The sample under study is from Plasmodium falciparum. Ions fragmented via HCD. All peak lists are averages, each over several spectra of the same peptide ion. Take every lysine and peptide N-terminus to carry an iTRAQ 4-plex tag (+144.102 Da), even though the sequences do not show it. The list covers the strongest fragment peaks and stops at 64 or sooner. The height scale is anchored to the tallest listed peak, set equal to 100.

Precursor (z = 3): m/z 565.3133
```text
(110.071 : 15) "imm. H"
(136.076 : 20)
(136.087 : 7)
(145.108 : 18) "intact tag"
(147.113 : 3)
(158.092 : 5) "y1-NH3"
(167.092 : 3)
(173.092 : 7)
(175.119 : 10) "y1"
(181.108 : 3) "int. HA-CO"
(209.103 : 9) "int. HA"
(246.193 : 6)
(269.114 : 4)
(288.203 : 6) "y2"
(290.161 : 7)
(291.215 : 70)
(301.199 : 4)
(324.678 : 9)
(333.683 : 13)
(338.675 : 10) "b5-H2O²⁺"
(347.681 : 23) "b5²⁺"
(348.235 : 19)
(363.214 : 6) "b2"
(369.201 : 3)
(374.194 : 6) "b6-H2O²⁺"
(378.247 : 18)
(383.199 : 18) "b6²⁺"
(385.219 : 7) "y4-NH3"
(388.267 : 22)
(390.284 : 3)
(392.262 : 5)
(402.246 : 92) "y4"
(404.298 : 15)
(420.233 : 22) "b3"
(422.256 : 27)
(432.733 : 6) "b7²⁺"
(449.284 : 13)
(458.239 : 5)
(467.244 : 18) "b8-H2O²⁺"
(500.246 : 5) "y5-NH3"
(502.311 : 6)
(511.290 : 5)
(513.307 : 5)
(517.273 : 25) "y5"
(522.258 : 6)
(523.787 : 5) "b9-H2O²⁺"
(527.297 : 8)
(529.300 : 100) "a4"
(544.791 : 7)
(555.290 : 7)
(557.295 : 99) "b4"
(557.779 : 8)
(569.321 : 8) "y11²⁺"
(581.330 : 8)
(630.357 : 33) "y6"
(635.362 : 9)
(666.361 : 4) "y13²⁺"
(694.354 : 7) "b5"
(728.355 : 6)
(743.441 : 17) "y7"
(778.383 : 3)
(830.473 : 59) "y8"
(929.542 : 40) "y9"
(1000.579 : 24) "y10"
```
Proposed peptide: AFGHHAVSLLDGGLR [99%]
Mods: only the fixed ones; Molecular formula: C73[13C]3H120N23[15N]O20; Theoretical neutral mass: 1692.9182 Da; Order taken from the database: A1-F2